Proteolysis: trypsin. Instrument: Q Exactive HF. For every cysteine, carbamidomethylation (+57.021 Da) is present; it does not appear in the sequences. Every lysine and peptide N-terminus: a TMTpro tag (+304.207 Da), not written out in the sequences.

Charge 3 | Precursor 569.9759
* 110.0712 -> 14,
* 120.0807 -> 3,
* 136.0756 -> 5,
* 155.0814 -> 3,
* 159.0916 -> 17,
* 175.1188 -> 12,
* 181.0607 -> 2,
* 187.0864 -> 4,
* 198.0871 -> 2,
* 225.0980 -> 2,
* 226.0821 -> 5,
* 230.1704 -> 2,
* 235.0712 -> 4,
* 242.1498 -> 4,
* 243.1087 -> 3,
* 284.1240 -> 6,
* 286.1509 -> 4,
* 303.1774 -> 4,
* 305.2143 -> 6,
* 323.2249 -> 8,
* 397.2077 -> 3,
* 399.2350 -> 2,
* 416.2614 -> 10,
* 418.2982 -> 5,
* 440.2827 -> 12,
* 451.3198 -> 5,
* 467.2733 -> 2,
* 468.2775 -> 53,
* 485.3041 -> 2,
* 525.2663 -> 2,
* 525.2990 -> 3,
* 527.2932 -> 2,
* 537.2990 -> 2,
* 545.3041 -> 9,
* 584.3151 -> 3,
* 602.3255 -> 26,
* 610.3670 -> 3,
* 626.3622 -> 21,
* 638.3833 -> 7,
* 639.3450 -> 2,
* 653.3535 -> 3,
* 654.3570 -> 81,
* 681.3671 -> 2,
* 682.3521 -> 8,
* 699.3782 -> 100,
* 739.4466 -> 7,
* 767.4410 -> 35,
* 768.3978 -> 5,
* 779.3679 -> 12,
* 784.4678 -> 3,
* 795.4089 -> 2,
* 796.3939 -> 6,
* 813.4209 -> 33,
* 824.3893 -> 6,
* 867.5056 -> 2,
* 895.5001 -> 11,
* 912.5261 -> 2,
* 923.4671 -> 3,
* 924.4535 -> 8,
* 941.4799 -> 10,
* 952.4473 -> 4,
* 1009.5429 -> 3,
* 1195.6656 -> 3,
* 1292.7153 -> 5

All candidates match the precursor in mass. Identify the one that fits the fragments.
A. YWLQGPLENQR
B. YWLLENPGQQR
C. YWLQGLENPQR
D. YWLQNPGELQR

Pick D, YWLQNPGELQR. Matching the b and y ions to the spectrum gives 8 for A, 6 for B, 8 for C and 13 for D.

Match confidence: very high
Explained peaks: 175.1188 [y1+]; 303.1774 [y2+]; 416.2614 [y3+]; 545.3041 [y4+]; 602.3255 [y5+]; 699.3782 [y6+]; 813.4209 [y7+]; 941.4799 [y8+]; 468.2775 [b1+]; 654.3570 [b2+]; 767.4410 [b3+]; 895.5001 [b4+]; 1009.5429 [b5+]; 286.1509 [y2-NH3+]; 399.2350 [y3-NH3+]; 527.2932 [y4-H2O+]; 584.3151 [y5-H2O+]; 681.3671 [y6-H2O+]; 682.3521 [y6-NH3+]; 795.4089 [y7-H2O+]; 796.3939 [y7-NH3+]; 923.4671 [y8-H2O+]; 924.4535 [y8-NH3+]; 440.2827 [a1+]; 626.3622 [a2+]; 739.4466 [a3+]; 867.5056 [a4+]; 155.0814 [internal PG]; 242.1498 [internal LQ]; 243.1087 [internal QN]; 284.1240 [internal PGE]; 397.2077 [internal PGEL]; 525.2663 [internal PGELQ]; 136.0756 [imm. Y]; 159.0916 [imm. W]; 305.2143 [intact tag]